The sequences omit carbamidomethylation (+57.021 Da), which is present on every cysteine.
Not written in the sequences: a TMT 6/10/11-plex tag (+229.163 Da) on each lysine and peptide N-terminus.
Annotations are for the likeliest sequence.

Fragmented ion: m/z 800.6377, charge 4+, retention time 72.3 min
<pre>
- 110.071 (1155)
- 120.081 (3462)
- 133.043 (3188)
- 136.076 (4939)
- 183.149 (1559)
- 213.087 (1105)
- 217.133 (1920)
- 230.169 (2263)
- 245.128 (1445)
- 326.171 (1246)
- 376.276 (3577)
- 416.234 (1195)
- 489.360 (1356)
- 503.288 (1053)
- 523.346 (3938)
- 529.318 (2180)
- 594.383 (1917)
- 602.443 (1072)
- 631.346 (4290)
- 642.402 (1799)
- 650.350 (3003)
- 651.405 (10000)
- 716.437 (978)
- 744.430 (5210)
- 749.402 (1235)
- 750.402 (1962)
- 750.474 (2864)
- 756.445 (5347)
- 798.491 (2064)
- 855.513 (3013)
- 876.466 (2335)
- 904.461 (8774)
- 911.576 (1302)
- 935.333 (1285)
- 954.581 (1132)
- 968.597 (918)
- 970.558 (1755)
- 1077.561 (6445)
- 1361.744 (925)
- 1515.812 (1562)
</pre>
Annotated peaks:
- y1, 376.276
- y2, 523.346
- y3, 594.383
- y4, 651.405
- y5, 750.474
- y7, 970.558
- y10, 1361.744
- b2, 503.288
- b3, 631.346
- b4, 744.430
- b5, 904.461
- a4, 716.437
- a5, 876.466
- internal PF-CO, 217.133
- internal PF, 245.128
- F immonium, 120.081
- C(cam) immonium, 133.043
- Y immonium, 136.076
- tag ion, 230.169
Candidates, best first:
1. LCQLCPGCGCSSTQPFFGYVGAFK - 0.90
Chemical formula: C136[13C]8H217N33[15N]2O39S4; Theoretical neutral mass: 3198.5165 Da; Intensity explained: 61%; Neutral mass: 3198.522 Da; Residues the ladder does not order: L1-C2, P6-Q14, P15-F17, G18-Y19

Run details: The sample material stems from Mus musculus. Experimental condition: strain: C57BL/6N; sex: male and female mixed in TMT set. Cleavage enzyme: trypsin. The measurements used Orbitrap Exploris 240 as the mass spectrometer and HCD for fragmentation.